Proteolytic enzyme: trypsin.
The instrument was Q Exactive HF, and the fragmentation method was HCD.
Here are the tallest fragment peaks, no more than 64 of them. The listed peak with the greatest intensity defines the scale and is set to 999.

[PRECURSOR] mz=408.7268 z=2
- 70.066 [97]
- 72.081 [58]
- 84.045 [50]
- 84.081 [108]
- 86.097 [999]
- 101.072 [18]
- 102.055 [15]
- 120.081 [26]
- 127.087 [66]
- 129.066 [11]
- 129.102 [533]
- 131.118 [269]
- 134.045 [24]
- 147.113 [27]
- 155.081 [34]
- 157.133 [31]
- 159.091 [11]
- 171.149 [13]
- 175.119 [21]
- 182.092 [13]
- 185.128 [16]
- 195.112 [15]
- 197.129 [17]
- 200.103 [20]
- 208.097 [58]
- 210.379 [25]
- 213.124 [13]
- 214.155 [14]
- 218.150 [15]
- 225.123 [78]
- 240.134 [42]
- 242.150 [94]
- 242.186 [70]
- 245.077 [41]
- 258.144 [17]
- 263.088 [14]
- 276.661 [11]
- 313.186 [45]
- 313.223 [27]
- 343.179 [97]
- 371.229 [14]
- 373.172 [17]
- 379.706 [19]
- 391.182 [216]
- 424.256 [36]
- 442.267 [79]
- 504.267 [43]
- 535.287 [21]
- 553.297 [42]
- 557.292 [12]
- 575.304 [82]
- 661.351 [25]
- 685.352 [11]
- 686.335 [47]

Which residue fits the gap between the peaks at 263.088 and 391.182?
The gap equals 128.094 and corresponds to lysine (K), which has a residue mass of 128.095.

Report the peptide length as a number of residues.
It has 7 residues.

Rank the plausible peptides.
#1 LQALKED (prob. 99%)

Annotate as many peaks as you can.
[(84.045, "E-18 immonium"), (84.081, "K-17 immonium"), (86.097, "L/I immonium"), (101.072, "Q immonium"), (102.055, "E immonium"), (134.045, "y1"), (157.133, "internal AL-28"), (185.128, "internal AL"), (200.103, "internal QA"), (214.155, "a2"), (225.123, "b2-17"), (240.134, "internal KE-18"), (242.150, "b2"), (242.186, "internal LK"), (245.077, "y2-18"), (258.144, "internal KE"), (263.088, "y2"), (313.186, "b3"), (313.223, "internal ALK"), (343.179, "y6-18^2"), (371.229, "internal LKE"), (373.172, "y3-18"), (391.182, "y3"), (442.267, "internal ALKE"), (504.267, "y4"), (557.292, "y5-18"), (575.304, "y5"), (685.352, "y6-18"), (686.335, "y6-17")]

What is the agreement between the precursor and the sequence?
Referenced to the computed m/z of 408.7267, the error is +0.2 ppm.

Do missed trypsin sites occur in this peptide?
1; cleavage was missed after K5.

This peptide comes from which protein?
Apolipoprotein A-I (APOA1, A0A452S0P0, Ursus americanus), residues 201 to 207; number of other genes with the same peptide: 1.

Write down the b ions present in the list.
b2 and b3.